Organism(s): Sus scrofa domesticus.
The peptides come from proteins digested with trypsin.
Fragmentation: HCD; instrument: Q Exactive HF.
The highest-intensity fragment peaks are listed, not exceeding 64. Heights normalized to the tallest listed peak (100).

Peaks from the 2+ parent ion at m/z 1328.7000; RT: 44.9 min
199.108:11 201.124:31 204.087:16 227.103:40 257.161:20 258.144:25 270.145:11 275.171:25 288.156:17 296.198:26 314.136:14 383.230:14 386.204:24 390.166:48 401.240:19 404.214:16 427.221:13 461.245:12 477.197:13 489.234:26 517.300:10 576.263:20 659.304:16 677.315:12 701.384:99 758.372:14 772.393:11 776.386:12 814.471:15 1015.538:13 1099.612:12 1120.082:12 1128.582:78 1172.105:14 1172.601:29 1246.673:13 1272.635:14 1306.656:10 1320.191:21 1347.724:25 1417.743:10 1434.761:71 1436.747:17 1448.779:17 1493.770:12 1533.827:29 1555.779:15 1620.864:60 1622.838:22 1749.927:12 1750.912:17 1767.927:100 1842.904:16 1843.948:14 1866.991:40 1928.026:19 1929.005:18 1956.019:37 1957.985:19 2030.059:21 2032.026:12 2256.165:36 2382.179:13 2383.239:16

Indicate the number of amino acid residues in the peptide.
The peptide is 23 residues long.

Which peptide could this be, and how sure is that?
ISLSPEYVFSVSTFRELPSLEQK
Certainty: near certain, 99%

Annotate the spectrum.
  199.108 PE-CO internal
  201.124 b2
  227.103 PE internal
  257.161 y2-H2O
  258.144 y2-NH3
  270.145 SLS-H2O internal
  275.171 y2
  288.156 SLS internal
  296.198 b3-H2O
  314.136 SPE internal
  383.230 b4-H2O
  386.204 y3-H2O
  390.166 PEY internal
  401.240 b4
  404.214 y3
  427.221 LSPE internal
  477.197 SPEY internal
  489.234 PEYV internal
  517.300 y4
  701.384 y6
  772.393 b7-H2O
  814.471 y7
  1015.538 y17 2+
  1099.612 y9
  1120.082 y19-NH3 2+
  1128.582 y19 2+
  1172.105 y20 2+
  1172.601 y20 2+ isotope
  1246.673 y10
  1320.191 prec-NH3 2+
  1347.724 y11
  1417.743 y12-NH3
  1434.761 y12
  1533.827 y13
  1620.864 y14
  1749.927 y15-H2O
  1750.912 y15-NH3
  1767.927 y15
  1866.991 y16
  1928.026 a17
  1956.019 b17
  2030.059 y17
  2256.165 y19